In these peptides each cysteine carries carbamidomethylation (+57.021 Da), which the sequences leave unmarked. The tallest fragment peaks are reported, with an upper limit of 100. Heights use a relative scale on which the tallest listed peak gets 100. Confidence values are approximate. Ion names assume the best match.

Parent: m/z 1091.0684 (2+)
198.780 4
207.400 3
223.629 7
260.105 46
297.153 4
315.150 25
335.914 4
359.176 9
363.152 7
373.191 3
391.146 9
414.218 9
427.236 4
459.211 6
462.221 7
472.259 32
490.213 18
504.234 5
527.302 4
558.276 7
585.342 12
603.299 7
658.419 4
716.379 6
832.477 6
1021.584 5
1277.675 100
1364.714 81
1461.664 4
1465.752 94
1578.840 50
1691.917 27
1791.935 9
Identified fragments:
658.42  y6
832.48  y8
1277.68  y12
1364.71  y13
1465.75  y14
1578.84  y15
1691.92  y16
260.11  b3
391.15  b4
490.21  b5
603.30  b6
716.38  b7
363.15  a4
462.22  a5
359.18  int(AGMV)
Leading candidate: MAGMVLLTSPNSFSSGIDLLK
How sure: highly likely, 90%
Modifications: none | Formula: C96H161N23O30S2 | Calculated monoisotopic mass: 2180.1221 Da | Mass error: +0.1 ppm | Cleavages seen: 9 of 20 | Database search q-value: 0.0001 | Protein: Putative 5 10-methylenetetrahydrofolate reductase-like protein (NVIE_025880, A0A060HK02) | Protein's organism: Nitrososphaera viennensis | Neutral mass: 2180.122 Da | Stretches of unproven order: M1-G3, P10-F13, G16-K21

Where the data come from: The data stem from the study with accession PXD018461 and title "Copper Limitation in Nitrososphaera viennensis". Sample source (organism): Nitrososphaera viennensis EN76. Sample conditions: strain: EN76; material: cells; treatment: copper limitation (TETA chelator); time: 13 days; extract: TRIzol protein extract. Cleaved with trypsin. The measurements were made on Q Exactive Plus. Peaks come from MaxQuant's processed lists, in which most multiply charged fragments are given as 1+.